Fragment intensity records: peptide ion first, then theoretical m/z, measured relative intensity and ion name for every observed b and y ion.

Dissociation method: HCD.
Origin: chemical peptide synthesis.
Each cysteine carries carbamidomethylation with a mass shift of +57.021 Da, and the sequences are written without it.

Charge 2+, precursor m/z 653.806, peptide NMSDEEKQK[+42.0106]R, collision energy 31
175.119 ... 140 = y1
246.091 ... 330 = b2
333.123 ... 50 = b3
345.224 ... 130 = y2
365.714 ... 20 = y5^2
430.235 ... 60 = y6^2
448.150 ... 50 = b4
473.283 ... 280 = y3
487.749 ... 100 = y7^2
531.265 ... 679 = y8^2
577.192 ... 30 = b5
596.785 ... 460 = y9^2
601.378 ... 270 = y4
706.235 ... 30 = b6
730.421 ... 240 = y5
859.463 ... 260 = y6
962.388 ... 10 = b8
974.490 ... 330 = y7
1061.522 ... 999 = y8
1132.494 ... 30 = b9
1192.563 ... 20 = y9

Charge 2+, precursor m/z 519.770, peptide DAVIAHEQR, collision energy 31
175.119 ... 70 = y1
187.071 ... 380 = b2
285.143 ... 200 = y4^2
286.140 ... 549 = b3
303.178 ... 90 = y2
320.662 ... 190 = y5^2
377.204 ... 310 = y6^2
399.224 ... 90 = b4
426.738 ... 190 = y7^2
432.220 ... 160 = y3
462.257 ... 60 = y8^2
470.261 ... 30 = b5
569.279 ... 500 = y4
607.320 ... 20 = b6
640.316 ... 999 = y5
736.362 ... 50 = b7
753.400 ... 739 = y6
852.469 ... 110 = y7

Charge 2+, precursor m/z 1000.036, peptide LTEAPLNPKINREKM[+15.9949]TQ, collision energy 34
215.139 ... 292 = b2
248.124 ... 73 = y2
344.182 ... 366 = b3
395.159 ... 61 = y3
415.219 ... 244 = b4
512.271 ... 158 = b5
625.356 ... 73 = b6
630.840 ... 134 = y10^2
687.862 ... 122 = y11^2
739.398 ... 122 = b7
744.404 ... 85 = y12^2
792.930 ... 767 = y13^2
802.960 ... 85 = b14^2
828.448 ... 231 = y14^2
892.970 ... 85 = y15^2
922.441 ... 231 = y7
927.001 ... 73 = b16^2
943.494 ... 73 = y16^2
1035.525 ... 171 = y8
1077.630 ... 61 = b10
1260.673 ... 999 = y10
1374.716 ... 207 = y11
1476.817 ... 85 = b13
1487.800 ... 85 = y12
1584.853 ... 463 = y13

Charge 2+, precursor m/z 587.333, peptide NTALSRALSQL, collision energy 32
132.102 ... 90 = y1
216.098 ... 999 = b2
260.160 ... 90 = y2
287.135 ... 200 = b3
347.193 ... 90 = y3
357.698 ... 20 = b7^2
400.219 ... 30 = b4
414.240 ... 10 = b8^2
457.756 ... 20 = b9^2
643.352 ... 110 = b6
687.415 ... 80 = y6
714.389 ... 120 = b7
774.447 ... 589 = y7
827.473 ... 450 = b8
887.531 ... 719 = y8
914.505 ... 250 = b9
958.568 ... 919 = y9
1042.564 ... 100 = b10
1059.616 ... 30 = y10

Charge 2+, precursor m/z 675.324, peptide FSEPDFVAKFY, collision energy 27
182.081 ... 140 = y1
235.108 ... 220 = b2
329.150 ... 240 = y2
364.150 ... 140 = b3
457.245 ... 170 = y3
461.203 ... 10 = b4
493.753 ... 519 = y8^2
511.253 ... 10 = b9^2
528.282 ... 260 = y4
576.230 ... 20 = b5
584.787 ... 50 = b10^2
601.790 ... 10 = y10^2
627.350 ... 120 = y5
723.298 ... 40 = b6
774.419 ... 90 = y6
822.367 ... 70 = b7
889.445 ... 60 = y7
893.404 ... 60 = b8
986.498 ... 999 = y8
1021.499 ... 90 = b9
1115.541 ... 120 = y9
1168.567 ... 80 = b10
1202.573 ... 120 = y10

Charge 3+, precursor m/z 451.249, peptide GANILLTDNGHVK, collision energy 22
129.066 ... 380 = b2
147.113 ... 70 = y1
243.109 ... 430 = b3
246.181 ... 80 = y2
277.656 ... 40 = y5^2
335.169 ... 30 = y6^2
356.193 ... 220 = b4
385.693 ... 320 = y7^2
440.262 ... 40 = y4
442.235 ... 609 = y8^2
469.277 ... 80 = b5
498.777 ... 999 = y9^2
554.305 ... 170 = y5
555.319 ... 350 = y10^2
612.341 ... 549 = y11^2
669.331 ... 270 = y6
770.379 ... 919 = y7
883.463 ... 500 = y8
996.547 ... 290 = y9

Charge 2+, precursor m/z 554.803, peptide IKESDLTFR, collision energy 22
175.119 ... 20 = y1
242.186 ... 340 = b2
322.187 ... 20 = y2
371.229 ... 110 = b3
423.235 ... 40 = y3
458.261 ... 10 = b4
498.261 ... 609 = y8^2
536.319 ... 110 = y4
573.288 ... 80 = b5
651.346 ... 50 = y5
686.372 ... 20 = b6
738.378 ... 230 = y6
867.421 ... 999 = y7
995.516 ... 30 = y8

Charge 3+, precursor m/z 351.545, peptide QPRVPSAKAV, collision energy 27
118.086 ... 324 = y1
189.123 ... 197 = y2
286.674 ... 408 = y6^2
317.218 ... 183 = y3
388.255 ... 197 = y4
414.259 ... 14 = y8^2
432.756 ... 56 = b8^2
462.785 ... 127 = y9^2
468.275 ... 999 = b9^2
475.287 ... 394 = y5
481.288 ... 42 = b4
572.340 ... 295 = y6
736.410 ... 141 = b7

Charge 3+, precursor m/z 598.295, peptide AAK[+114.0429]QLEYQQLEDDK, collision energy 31
143.081 ... 230 = b2
147.113 ... 190 = y1
262.140 ... 589 = y2
313.685 ... 30 = b5^2
374.180 ... 40 = y6^2
377.167 ... 420 = y3
378.206 ... 100 = b6^2
385.219 ... 320 = b3
438.209 ... 60 = y7^2
459.738 ... 60 = b7^2
506.209 ... 659 = y4
513.278 ... 290 = b4
519.741 ... 100 = y8^2
523.767 ... 30 = b8^2
587.796 ... 40 = b9^2
619.293 ... 999 = y5
626.362 ... 320 = b5
747.352 ... 949 = y6
755.405 ... 729 = b6
825.902 ... 210 = y12^2
875.411 ... 470 = y7
918.468 ... 190 = b7
1038.474 ... 549 = y8
1046.526 ... 80 = b8
1167.516 ... 100 = y9
1174.585 ... 40 = b9
1280.600 ... 70 = y10

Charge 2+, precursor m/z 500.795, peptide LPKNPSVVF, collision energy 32
166.086 ... 779 = y1
211.144 ... 40 = b2
265.155 ... 509 = y2
319.187 ... 130 = b6^2
339.239 ... 50 = b3
368.721 ... 130 = b7^2
444.253 ... 200 = y8^2
453.282 ... 90 = b4
548.308 ... 70 = y5
637.367 ... 160 = b6
736.435 ... 999 = b7
790.446 ... 100 = y7
835.504 ... 190 = b8
887.499 ... 130 = y8

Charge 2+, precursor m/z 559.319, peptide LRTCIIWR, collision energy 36
175.119 ... 889 = y1
270.192 ... 150 = b2
361.198 ... 220 = y2
371.240 ... 30 = b3
474.282 ... 250 = y3
502.777 ... 120 = y7^2
531.271 ... 220 = b4
587.366 ... 190 = y4
644.355 ... 450 = b5
747.397 ... 310 = y5
757.439 ... 819 = b6
848.445 ... 999 = y6
943.518 ... 270 = b7

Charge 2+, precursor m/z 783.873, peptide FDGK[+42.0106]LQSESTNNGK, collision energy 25
147.113 ... 10 = y1
204.134 ... 90 = y2
263.103 ... 90 = b2
318.177 ... 100 = y3
320.124 ... 20 = b3
432.220 ... 120 = y4
490.230 ... 500 = b4
533.268 ... 110 = y5
603.314 ... 310 = b5
620.300 ... 280 = y6
624.315 ... 70 = y11^2
652.826 ... 230 = y12^2
710.339 ... 20 = y13^2
731.372 ... 200 = b6
749.342 ... 220 = y7
836.374 ... 909 = y8
964.433 ... 869 = y9
1077.517 ... 999 = y10
1247.623 ... 20 = y11
1249.570 ... 20 = b11
1304.644 ... 100 = y12
1363.612 ... 20 = b12

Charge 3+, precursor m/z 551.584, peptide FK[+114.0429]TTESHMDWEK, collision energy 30
147.113 ... 410 = y1
276.155 ... 70 = y2
390.214 ... 180 = b2
423.184 ... 160 = y6^2
462.235 ... 230 = y3
466.700 ... 250 = y7^2
473.225 ... 110 = b7^2
491.261 ... 60 = b3
531.221 ... 110 = y8^2
577.262 ... 180 = y4
581.745 ... 190 = y9^2
596.259 ... 160 = b9^2
632.269 ... 999 = y10^2
689.298 ... 60 = b10^2
708.302 ... 360 = y5
721.352 ... 60 = b5
753.338 ... 220 = y11^2
753.820 ... 250 = b11^2
808.384 ... 70 = b6
845.361 ... 100 = y6
932.393 ... 130 = y7
1061.436 ... 110 = y8
1263.531 ... 60 = y10

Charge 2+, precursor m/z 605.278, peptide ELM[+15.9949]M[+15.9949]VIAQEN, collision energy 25
133.061 ... 999 = y1
262.103 ... 689 = y2
390.162 ... 350 = y3
461.199 ... 549 = y4
574.283 ... 200 = y5
636.273 ... 579 = b5
749.357 ... 859 = b6
820.394 ... 470 = b7
948.453 ... 240 = b8
1077.495 ... 310 = b9